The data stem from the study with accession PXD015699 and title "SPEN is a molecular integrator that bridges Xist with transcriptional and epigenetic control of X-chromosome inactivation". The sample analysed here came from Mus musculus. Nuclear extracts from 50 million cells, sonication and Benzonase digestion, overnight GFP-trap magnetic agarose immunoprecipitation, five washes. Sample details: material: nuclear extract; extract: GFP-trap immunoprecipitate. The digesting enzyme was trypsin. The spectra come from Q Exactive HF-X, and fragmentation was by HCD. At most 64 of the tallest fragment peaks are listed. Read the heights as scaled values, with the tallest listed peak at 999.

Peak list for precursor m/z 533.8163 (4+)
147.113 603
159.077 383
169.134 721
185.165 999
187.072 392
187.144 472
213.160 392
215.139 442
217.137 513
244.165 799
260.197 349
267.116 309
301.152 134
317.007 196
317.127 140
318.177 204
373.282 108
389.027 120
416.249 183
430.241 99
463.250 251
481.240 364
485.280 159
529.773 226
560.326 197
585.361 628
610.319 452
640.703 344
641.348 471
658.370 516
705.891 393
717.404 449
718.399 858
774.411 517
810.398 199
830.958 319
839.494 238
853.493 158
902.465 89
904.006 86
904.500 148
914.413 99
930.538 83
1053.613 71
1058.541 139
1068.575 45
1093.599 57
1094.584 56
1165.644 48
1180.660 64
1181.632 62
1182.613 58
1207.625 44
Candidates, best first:
1. VLLETHQSELRPGSVLLLK | 90%
Molecular formula: C96H166N26O28 | Mass error: -0.2 ppm | Cleavages seen: 7 of 18 | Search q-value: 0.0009 | Protein's organism: Mus musculus | Order taken from the database: V1-L2, T5-S14, V15-L16
Assignments: a2 185.165 | y1 147.113 | b14++ 774.411 | y3++ 187.144 | b2 213.160 | internal LETH 481.240 | y2 260.197 | y17+++ 640.703 | y15++ 839.494 | y16++ 13C 904.500 | y3 373.282 | y16++ 904.006